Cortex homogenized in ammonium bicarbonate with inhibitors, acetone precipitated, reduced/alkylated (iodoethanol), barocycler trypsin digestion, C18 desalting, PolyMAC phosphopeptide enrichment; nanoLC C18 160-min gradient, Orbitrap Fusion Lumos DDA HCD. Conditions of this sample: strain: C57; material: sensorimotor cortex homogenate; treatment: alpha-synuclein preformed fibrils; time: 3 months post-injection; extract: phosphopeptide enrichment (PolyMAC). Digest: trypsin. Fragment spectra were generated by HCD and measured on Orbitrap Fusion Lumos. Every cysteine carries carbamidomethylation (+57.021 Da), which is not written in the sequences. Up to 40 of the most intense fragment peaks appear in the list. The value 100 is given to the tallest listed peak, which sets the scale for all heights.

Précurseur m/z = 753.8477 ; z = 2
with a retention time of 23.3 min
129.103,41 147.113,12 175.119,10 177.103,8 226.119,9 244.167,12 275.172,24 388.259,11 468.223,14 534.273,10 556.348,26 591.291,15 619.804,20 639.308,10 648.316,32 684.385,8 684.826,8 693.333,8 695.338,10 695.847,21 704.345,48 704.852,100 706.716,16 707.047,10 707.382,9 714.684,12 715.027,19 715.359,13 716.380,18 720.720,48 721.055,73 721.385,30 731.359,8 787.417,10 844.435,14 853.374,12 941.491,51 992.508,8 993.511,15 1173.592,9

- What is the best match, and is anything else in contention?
  LGGGGGS(+79.97)PGACPALGAK
Estimated probability: 99%

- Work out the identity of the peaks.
  147.113,y1
275.172,y3
388.259,y4
556.348,y6
716.380,y7
787.417,y8
844.435,y9
941.491,y10
129.103,y1-H2O
534.273,y12-H3PO4++
591.291,y14-H3PO4++
619.804,y15-H3PO4++
648.316,y16-H3PO4++
468.223,b7-H3PO4
693.333,b10-H3PO4
853.374,b11-H3PO4
704.852,p-H3PO4++
226.119,int PGA

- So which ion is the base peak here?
  m/z 704.852 represents p-H3PO4++, namely the whole peptide after loss of phosphoric acid.

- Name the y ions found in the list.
  y1, y3, y4, y6, y7, y8, y9 and y10.

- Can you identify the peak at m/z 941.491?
  Identity of m/z 941.491: y10 - the last 10 residues (PGACPALGAK), charge 1+.